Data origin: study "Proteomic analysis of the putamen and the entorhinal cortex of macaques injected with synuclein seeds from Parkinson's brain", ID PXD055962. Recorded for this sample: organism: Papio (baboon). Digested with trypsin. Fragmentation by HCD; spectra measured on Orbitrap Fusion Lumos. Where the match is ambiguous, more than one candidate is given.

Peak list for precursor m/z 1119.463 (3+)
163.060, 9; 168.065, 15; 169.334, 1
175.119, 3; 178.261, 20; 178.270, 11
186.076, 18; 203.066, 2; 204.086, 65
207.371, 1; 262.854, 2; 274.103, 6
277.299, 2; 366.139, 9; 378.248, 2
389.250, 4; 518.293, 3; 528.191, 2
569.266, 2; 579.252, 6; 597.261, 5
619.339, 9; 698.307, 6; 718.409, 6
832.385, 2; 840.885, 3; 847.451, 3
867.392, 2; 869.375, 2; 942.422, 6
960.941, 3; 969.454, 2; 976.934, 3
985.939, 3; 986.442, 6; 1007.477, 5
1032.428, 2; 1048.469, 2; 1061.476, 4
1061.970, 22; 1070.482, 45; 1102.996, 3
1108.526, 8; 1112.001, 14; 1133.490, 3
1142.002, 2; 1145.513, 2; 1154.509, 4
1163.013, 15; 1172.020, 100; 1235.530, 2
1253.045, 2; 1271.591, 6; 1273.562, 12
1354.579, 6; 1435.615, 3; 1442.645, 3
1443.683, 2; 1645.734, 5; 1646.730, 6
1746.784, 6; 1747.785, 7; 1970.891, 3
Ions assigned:
  168.065 oxonium HexNAc-2H2O
  175.119 y1
  186.076 oxonium HexNAc-H2O
  203.066 b2
  204.086 oxonium HexNAc
  274.103 b3
  366.139 oxonium HexHexNAc
  389.250 y3
  518.293 y4
  528.191 oxonium Hex2HexNAc
  569.266 a6
  579.252 b6-H2O
  597.261 b6
  619.339 y5
  698.307 b7
  718.409 y6
  840.885 y14++
  847.451 y7
  869.375 b9
  960.941 y17-NH3++
  969.454 y17++
  1007.477 y8
  1032.428 b10
  1070.482 Y0++
  1108.526 y9
  1133.490 b11
  1172.020 Y1++
  1271.591 y10
  1273.562 Y2++
  1354.579 Y3++
  1435.615 Y4++
  1442.645 y12
Top hit: SDAVSHTGN[Glycan:HexNAc2Hex5]YTC[Carbamidomethyl]EVTELTR
Match confidence: strong
Elemental formula: C133H214N28O70S | Explained intensity: 68% | Source protein: Leukocyte surface antigen CD47 (CD47, A0A096NQZ6) | Position in protein: 103-121 | Observed mass: 3355.367 Da